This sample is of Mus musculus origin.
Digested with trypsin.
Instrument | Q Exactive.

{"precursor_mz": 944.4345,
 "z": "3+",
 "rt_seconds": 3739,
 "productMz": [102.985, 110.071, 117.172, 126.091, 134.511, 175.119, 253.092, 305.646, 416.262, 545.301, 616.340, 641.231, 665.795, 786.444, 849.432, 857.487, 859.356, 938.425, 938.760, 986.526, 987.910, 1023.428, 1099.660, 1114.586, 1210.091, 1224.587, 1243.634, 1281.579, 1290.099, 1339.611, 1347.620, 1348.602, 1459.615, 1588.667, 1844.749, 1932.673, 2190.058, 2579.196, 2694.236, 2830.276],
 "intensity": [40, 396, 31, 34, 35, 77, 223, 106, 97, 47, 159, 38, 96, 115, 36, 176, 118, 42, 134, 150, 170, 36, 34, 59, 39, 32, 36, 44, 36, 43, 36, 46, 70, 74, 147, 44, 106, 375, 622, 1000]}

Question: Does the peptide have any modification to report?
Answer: Yes. On the peptide: carbamidomethylation on C3 and acetylation on K17.

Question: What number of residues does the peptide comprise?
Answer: It contains 22 residues.

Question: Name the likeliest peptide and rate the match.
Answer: {"HDC(+57.02)DLLREQYEEEQEAK(+42.01)AELQR": 0.99}

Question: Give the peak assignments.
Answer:
175.119 → y1
416.262 → y3
545.301 → y4
616.340 → y5
786.444 → y6
857.487 → y7
986.526 → y8
1114.586 → y9
1243.634 → y10
1210.091 → y19(2+)
2579.196 → y20
1290.099 → y20(2+)
2694.236 → y21
1347.620 → y21(2+)
253.092 → b2
641.231 → b5
665.795 → b10(2+)
1459.615 → b11
1588.667 → b12
859.356 → b13(2+)
987.910 → b15(2+)
1023.428 → b16(2+)
1281.579 → y20-NH3(2+)
938.425 → parent-H2O(3+)
938.760 → parent-NH3(3+)
110.071 → imm(H)
126.091 → imm(K(ac)-NH3)

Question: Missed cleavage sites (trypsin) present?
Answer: The number of missed sites is 1: after R7.